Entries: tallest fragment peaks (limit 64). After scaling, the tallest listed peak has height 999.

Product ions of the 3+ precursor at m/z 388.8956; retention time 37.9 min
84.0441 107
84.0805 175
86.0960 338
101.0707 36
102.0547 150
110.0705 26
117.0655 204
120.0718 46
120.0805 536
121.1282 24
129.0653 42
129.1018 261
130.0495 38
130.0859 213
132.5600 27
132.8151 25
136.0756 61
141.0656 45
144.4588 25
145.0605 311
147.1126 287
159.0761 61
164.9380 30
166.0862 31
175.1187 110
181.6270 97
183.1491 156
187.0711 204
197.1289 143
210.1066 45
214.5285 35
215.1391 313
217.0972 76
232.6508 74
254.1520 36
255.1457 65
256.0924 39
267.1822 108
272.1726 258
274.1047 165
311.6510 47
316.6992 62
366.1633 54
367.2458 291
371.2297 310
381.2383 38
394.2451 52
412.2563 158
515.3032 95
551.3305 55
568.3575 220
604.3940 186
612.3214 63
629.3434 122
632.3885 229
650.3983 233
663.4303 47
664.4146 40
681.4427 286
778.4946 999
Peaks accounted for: 84.0441 is imm. E-H2O; 84.0805 is imm. K-NH3; 86.0960 is imm. L/I; 102.0547 is imm. E; 117.0655 is a2; 129.1018 is y1-H2O; 130.0859 is y1-NH3; 145.0605 is b2; 147.1126 is y1; 256.0924 is b3-H2O; 274.1047 is b3; 367.2458 is int PIR; 381.2383 is y7-NH3++; 394.2451 is y4-H2O; 412.2563 is y4; 551.3305 is y5-NH3; 568.3575 is y5; 632.3885 is int PIRPPA; 664.4146 is y6-NH3; 681.4427 is y6; 778.4946 is y7
What it could be:
1) SGEIPIRPPAK, very strong, 99%
Modified residues: none
Mass error: -1.1 ppm
Intensity explained: 54%
Precursor neutral mass: 1163.665 Da

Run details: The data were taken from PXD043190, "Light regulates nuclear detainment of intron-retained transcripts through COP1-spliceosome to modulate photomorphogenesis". Sample: Arabidopsis thaliana. Sample conditions: genotype: DCS1 overexpression (YFP tag); treatment: immunoprecipitation bait DCS1 (YFP tag). The enzyme used for digestion was trypsin. Instrument: Orbitrap Fusion (fragmentation by HCD).